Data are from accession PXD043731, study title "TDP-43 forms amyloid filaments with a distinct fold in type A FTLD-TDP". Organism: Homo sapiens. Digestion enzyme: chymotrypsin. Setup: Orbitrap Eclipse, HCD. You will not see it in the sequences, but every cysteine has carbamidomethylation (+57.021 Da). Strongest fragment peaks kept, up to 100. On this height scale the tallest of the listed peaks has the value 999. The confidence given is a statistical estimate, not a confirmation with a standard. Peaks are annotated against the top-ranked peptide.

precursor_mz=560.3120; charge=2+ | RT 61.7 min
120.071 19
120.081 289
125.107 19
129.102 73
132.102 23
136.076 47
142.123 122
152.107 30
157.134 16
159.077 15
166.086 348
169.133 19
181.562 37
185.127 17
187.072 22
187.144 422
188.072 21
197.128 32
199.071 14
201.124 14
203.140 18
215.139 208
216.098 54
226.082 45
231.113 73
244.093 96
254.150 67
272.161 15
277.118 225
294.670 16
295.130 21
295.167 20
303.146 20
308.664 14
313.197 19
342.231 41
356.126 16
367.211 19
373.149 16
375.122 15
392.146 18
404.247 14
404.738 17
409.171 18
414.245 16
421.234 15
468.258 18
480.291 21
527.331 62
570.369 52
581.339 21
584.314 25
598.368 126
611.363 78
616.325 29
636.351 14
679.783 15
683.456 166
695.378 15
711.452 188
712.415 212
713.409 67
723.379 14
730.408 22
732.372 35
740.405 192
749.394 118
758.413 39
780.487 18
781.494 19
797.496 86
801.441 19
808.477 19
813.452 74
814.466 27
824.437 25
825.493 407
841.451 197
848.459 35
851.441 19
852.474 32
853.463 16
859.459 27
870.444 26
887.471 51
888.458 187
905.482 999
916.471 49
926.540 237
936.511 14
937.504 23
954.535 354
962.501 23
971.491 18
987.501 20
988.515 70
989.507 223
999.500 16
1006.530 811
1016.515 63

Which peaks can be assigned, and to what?
y1 +F 166.086
y2 +E 295.130
y3 +N 409.171
y6 +RAI 749.394
y7 +V 848.459
y8 +G 905.482
y9 +T 1006.530
b2 +IT 215.139
b3 +G 272.161
b5 +VR 527.331
b6 +A 598.368
b7 +I 711.452
b8 +N 825.493
b9 +E 954.535
y2-H2O 277.118
y3-NH3 392.146
y6-NH3 732.372
y8-H2O 887.471
y8-NH3 888.458
y9-H2O 988.515
y9-NH3 989.507
b2-H2O 197.128
b3-H2O 254.150
b6-NH3 581.339
b8-NH3 808.477
b8-H2O^2+ 404.247
b8-NH3^2+ 404.738
b9-NH3 937.504
a2 187.144
a6 570.369
a7 683.456
a8 797.496
a9 926.540
int AI-CO 157.134
int TG 159.077
int AI 185.127
int NE-CO 216.098
int NE-H2O 226.082
int NE 244.093
int GVR 313.197
int TGVR 414.245
imm(F) 120.081

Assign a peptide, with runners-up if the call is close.
ITGVRAINEF
Reliability: 99%

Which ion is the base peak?
The annotation at m/z 905.482 is y8, which stands for the last 8 residues (GVRAINEF), charge 1+.